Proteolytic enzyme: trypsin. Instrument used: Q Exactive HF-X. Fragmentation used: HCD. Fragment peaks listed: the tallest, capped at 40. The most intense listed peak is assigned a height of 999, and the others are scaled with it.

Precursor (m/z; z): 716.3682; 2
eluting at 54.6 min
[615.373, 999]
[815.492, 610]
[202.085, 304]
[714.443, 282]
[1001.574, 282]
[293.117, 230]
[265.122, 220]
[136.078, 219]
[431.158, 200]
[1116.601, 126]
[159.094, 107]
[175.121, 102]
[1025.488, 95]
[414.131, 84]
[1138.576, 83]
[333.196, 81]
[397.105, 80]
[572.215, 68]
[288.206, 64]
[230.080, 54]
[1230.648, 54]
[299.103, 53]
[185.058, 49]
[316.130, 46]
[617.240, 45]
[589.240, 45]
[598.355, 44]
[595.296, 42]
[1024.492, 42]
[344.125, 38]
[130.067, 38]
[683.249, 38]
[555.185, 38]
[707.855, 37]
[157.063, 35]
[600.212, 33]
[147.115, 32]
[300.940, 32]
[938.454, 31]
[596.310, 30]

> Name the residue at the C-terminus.
Arginine, i.e. R.

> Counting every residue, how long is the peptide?
12 amino acid residues.

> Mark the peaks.
ion	m/z
y1+	175.121
y2+	288.206
y5+	615.373
y6+	714.443
y7+	815.492
y8+	1001.574
y9+	1116.601
y10+	1230.648
b2+	202.085
b3+	316.130
b4+	431.158
b5+	617.240
b2-NH3+	185.058
b3-NH3+	299.103
b4-NH3+	414.131
b5-NH3+	600.212
prec-NH3++	707.855
int. ND	230.080
int. NND	344.125
Imm-W	159.094

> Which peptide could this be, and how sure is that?
SNNDWTVPMVIR
Chance of being right: 99%

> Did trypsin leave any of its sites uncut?
It has none.

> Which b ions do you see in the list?
b2, b3, b4 and b5.